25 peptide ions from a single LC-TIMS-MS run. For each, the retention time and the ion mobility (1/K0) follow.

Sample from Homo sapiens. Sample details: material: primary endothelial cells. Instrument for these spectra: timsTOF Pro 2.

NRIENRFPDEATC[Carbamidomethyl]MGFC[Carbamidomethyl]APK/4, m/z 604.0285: 29.9 min, 1/K0 0.852
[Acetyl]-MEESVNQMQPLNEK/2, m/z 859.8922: 33.9 min, 1/K0 1.110
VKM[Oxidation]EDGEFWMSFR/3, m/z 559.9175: 41.6 min, 1/K0 0.808
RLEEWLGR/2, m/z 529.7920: 22.5 min, 1/K0 0.857
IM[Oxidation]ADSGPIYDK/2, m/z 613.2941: 15.2 min, 1/K0 0.912
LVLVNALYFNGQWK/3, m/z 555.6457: 57.5 min, 1/K0 0.868
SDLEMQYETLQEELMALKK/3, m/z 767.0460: 56.0 min, 1/K0 0.953
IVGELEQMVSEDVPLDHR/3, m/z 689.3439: 50.0 min, 1/K0 0.921
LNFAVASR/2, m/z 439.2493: 22.6 min, 1/K0 0.791
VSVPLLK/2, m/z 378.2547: 31.7 min, 1/K0 0.750
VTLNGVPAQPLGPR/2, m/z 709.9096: 31.5 min, 1/K0 0.967
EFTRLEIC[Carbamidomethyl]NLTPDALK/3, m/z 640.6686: 47.0 min, 1/K0 0.871
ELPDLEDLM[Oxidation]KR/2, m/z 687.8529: 33.2 min, 1/K0 1.017
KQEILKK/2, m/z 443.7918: 5.6 min, 1/K0 0.788
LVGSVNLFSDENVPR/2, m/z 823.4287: 43.4 min, 1/K0 1.079
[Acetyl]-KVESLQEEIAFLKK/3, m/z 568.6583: 43.3 min, 1/K0 0.868
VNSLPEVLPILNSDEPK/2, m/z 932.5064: 55.2 min, 1/K0 1.131
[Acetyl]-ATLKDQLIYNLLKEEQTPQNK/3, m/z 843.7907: 54.3 min, 1/K0 0.974
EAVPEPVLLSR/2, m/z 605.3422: 35.0 min, 1/K0 0.897
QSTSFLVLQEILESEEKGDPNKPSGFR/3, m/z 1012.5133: 55.9 min, 1/K0 1.100
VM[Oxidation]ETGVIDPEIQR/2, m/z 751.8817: 24.7 min, 1/K0 0.990
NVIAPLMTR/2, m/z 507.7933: 31.6 min, 1/K0 0.828
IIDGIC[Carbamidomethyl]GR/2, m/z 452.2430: 16.6 min, 1/K0 0.787
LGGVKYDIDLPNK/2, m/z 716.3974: 29.0 min, 1/K0 1.005
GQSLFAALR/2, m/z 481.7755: 37.6 min, 1/K0 0.843